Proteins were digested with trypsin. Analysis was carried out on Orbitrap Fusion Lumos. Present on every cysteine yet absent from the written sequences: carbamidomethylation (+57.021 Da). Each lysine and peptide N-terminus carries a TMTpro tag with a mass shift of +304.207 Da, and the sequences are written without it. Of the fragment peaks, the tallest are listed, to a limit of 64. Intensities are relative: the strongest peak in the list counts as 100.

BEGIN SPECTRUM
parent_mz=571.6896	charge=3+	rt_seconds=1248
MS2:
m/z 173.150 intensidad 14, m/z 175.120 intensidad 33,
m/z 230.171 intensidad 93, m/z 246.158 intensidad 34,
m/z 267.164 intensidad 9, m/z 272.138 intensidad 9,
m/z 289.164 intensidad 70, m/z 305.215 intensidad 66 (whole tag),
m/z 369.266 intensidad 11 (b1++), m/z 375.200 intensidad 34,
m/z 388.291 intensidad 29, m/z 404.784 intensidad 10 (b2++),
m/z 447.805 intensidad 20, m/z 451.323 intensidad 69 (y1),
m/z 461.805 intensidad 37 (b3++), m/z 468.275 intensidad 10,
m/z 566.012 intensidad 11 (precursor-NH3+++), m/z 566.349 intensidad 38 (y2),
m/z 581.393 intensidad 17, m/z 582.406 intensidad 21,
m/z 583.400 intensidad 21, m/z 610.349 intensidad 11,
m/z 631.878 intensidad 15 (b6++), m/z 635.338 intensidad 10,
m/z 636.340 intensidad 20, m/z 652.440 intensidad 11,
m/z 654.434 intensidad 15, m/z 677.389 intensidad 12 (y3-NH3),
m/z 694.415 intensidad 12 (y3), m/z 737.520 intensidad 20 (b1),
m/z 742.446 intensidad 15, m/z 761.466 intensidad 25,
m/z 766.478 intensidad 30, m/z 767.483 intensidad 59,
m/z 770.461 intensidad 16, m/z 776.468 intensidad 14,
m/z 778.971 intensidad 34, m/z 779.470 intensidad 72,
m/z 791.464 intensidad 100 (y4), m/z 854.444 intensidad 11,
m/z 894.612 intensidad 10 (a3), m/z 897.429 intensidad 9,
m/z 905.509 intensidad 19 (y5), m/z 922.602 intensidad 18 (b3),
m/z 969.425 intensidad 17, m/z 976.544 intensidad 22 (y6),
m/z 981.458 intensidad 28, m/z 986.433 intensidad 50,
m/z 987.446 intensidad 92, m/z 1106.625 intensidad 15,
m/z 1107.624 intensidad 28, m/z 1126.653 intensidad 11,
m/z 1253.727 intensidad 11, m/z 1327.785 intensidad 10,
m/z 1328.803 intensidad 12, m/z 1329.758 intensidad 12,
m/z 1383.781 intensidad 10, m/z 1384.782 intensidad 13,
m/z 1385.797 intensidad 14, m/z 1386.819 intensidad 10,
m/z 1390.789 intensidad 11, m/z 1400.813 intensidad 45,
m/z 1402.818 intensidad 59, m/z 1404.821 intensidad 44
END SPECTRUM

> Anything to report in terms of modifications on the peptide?
None to report.

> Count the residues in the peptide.
A total of 7 residues.

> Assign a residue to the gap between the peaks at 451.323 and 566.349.
That is a gap of 115.026, so it matches aspartate (D) (residue mass 115.027).

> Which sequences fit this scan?
KANPQDK (confident, 99%)

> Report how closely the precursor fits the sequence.
From the calculated m/z, 571.6874, an error of +3.9 ppm follows.